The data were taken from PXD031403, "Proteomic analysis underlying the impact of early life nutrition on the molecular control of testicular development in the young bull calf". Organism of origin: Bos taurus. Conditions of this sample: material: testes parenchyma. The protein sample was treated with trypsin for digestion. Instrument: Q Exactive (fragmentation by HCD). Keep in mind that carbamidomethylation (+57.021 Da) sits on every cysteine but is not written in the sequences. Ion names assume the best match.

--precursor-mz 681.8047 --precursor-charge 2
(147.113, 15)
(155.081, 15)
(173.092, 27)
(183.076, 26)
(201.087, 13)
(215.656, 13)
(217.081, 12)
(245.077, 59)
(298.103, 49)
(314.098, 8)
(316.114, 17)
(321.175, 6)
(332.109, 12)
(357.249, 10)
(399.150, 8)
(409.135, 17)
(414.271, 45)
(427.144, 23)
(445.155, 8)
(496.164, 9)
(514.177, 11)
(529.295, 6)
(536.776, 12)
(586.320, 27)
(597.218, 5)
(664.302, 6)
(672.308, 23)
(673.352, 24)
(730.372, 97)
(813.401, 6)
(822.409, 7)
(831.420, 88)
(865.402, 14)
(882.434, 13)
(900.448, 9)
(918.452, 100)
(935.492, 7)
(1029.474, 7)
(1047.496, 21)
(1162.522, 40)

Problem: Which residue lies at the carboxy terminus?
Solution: It is lysine (K).

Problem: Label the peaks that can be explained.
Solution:
y1 147.113
int GP 155.081
a2 173.092
b2-H2O 183.076
b2 201.087
int ES 217.081
int DE 245.077
b3-H2O 298.103
int DES-H2O 314.098
b3 316.114
int DES 332.109
y3 357.249
y4 414.271
b4-H2O 427.144
b4 445.155
b5-H2O 514.177
y5 529.295
y6 586.320
y7 673.352
y8 730.372
y9 831.420
y10-H2O 900.448
y10 918.452
y11-H2O 1029.474
y11 1047.496
y12 1162.522

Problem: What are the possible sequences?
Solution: EADESTGSGDGPIK, almost certain

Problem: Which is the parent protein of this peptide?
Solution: Calmegin (CLGN, Q3SYT6), residues 583 to 596 (other genes whose proteins hold it: 1).

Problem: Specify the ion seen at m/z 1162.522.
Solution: The peak at m/z 1162.522 belongs to y12, i.e. the last 12 residues (DESTGSGDGPIK), charge 1+.